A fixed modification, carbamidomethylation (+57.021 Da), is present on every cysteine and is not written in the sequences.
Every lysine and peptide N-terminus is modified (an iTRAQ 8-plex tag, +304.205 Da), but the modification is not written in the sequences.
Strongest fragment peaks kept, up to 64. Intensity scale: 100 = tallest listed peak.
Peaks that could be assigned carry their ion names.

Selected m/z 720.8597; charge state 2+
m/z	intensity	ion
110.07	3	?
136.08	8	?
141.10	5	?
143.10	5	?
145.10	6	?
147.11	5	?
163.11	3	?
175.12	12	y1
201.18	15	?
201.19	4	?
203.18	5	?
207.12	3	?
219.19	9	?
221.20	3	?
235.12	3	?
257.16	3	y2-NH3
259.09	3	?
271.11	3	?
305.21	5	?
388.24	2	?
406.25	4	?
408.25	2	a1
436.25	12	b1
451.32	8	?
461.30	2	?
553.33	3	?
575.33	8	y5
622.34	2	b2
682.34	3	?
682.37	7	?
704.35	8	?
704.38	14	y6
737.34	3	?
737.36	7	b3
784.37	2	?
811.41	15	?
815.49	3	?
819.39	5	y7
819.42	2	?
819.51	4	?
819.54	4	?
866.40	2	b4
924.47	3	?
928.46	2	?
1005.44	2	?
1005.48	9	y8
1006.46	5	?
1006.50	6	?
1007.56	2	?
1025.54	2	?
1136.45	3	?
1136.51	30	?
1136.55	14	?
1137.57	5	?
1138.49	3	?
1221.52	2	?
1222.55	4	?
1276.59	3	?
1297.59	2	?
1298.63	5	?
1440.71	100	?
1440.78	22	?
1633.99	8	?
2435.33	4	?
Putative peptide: MWDEMGLVR
Conf.: 0.99
Modified residues: only the fixed ones | Elemental formula: C56[13C]7H101N16[15N]O17S2 | Monoisotopic mass: 1439.7208 Da | Precursor mass error: -11.1 ppm | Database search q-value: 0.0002 | Precursor neutral mass: 1439.705 Da | Residues whose order the peaks leave open: M5-V8

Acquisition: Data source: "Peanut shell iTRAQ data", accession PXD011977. Derived from Arachis hypogaea. Sample details: run type: fraction series; material: shell; extract: high-pH reversed-phase peptide fraction; itraq channels: mixed treatment conditions. The sample was digested using trypsin. The instrument was TripleTOF 5600.